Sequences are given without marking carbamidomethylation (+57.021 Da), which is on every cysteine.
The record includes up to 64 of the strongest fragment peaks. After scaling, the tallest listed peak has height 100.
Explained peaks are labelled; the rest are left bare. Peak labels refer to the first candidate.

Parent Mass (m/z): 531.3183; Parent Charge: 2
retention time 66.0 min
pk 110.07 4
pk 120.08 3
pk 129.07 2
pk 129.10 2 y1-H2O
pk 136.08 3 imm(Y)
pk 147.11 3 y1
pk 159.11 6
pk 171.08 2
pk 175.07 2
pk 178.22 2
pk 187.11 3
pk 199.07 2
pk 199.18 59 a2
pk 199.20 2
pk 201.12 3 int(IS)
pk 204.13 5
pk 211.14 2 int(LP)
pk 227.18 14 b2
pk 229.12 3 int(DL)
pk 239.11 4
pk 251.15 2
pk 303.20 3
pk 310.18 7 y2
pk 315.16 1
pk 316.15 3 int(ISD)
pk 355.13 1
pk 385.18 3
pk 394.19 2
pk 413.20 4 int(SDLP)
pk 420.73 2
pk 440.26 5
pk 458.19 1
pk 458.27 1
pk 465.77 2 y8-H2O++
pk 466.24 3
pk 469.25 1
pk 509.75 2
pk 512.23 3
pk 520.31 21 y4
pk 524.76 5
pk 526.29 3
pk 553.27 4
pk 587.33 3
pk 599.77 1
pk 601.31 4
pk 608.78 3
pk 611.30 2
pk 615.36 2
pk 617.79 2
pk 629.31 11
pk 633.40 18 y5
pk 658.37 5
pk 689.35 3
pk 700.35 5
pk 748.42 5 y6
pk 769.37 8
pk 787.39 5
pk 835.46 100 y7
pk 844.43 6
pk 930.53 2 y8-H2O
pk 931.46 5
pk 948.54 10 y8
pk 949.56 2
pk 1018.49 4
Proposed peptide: LISDLPIYK (likely); alternatively LISDLPLYK (unlikely)
Leucine and isoleucine cannot be told apart here.

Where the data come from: Species sampled: Mus musculus. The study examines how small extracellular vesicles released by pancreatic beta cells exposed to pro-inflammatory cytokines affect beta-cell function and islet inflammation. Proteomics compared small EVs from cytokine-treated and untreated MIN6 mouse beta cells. The sample: strain: MIN6; material: small extracellular vesicles from beta cells; treatment: pro-inflammatory cytokines. The digestion used trypsin. Mass spectrometer: Orbitrap Fusion Lumos. Fragmentation method: HCD.